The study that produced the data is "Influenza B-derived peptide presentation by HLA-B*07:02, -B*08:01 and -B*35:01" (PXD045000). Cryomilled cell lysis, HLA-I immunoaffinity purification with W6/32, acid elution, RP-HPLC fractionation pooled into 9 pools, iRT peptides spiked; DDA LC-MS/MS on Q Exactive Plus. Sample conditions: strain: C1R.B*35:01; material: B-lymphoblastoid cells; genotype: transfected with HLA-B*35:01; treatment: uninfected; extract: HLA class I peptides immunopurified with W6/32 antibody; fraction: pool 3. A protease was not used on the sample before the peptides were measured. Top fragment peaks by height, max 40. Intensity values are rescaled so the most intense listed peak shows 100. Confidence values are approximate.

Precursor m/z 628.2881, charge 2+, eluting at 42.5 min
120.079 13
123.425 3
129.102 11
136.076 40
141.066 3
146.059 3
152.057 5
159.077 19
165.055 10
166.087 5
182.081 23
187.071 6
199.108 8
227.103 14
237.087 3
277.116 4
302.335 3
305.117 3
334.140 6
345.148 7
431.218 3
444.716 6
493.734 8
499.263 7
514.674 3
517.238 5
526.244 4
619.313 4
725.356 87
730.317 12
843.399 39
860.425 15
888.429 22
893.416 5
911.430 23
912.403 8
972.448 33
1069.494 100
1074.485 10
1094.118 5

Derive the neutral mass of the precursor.
1254.562 Da, the result of (m/z minus 1.00728) times 2.

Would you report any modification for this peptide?
Negative.

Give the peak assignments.
1069.494 y8, 725.356 PEIRND internal, 136.076 immonium Y, 843.399 y6, 972.448 y7, 182.081 y1, 911.430 b8, 159.077 a2, 227.103 PE internal, 730.317 y5, 1074.485 b9, 199.108 PE-CO internal, 345.148 y2, 499.263 IRND internal, 187.071 b2, 893.416 b8-H2O, 526.244 b5

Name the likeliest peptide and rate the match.
DAPEIRNDYY
Conf.: 0.99

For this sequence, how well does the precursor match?
We calculate m/z 628.2831, so the error is +7.9 ppm.

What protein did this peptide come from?
Cell division cycle protein 20 homolog (CDC20, Q12834), residues 177 to 186.

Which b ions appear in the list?
b2, b5, b8 and b9.